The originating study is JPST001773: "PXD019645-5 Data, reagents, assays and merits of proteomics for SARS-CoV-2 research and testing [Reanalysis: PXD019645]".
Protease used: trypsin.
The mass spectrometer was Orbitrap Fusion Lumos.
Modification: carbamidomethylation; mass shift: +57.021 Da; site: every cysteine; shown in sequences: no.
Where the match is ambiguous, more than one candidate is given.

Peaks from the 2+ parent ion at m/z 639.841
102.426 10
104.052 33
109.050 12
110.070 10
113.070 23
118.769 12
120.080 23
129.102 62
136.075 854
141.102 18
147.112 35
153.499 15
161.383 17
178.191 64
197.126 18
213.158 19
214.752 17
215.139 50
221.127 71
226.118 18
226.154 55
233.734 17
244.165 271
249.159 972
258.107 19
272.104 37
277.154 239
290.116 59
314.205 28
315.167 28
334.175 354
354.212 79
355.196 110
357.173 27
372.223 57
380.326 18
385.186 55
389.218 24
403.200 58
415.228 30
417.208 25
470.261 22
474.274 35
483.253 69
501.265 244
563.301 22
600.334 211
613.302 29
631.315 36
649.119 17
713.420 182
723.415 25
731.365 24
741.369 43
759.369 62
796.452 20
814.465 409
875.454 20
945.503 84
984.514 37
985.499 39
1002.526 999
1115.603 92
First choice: YLGMTLVEQPK
Assignment confidence: confident
Modified residues: none | Calculated monoisotopic mass: 1277.6690 Da
Marked peaks: 104.052 [imm. M], 129.102 [y1-H2O], 136.075 [imm. Y], 147.112 [y1], 197.126 [int. TL-H2O], 213.158 [int. LV], 215.139 [int. TL], 226.118 [int. QP], 226.154 [y2-H2O], 244.165 [y2], 249.159 [a2], 258.107 [int. EQ], 272.104 [int. GMT-H2O], 277.154 [b2], 290.116 [int. GMT], 314.205 [int. TLV], 334.175 [b3], 354.212 [y3-H2O], 355.196 [y3-NH3], 357.173 [int. VEQ], 372.223 [y3], 403.200 [int. LGMT], 470.261 [int. LVEQ], 483.253 [y4-H2O], 501.265 [y4], 600.334 [y5], 713.420 [y6], 796.452 [y7-H2O], 814.465 [y7], 945.503 [y8], 984.514 [y9-H2O], 985.499 [y9-NH3], 1002.526 [y9], 1115.603 [y10]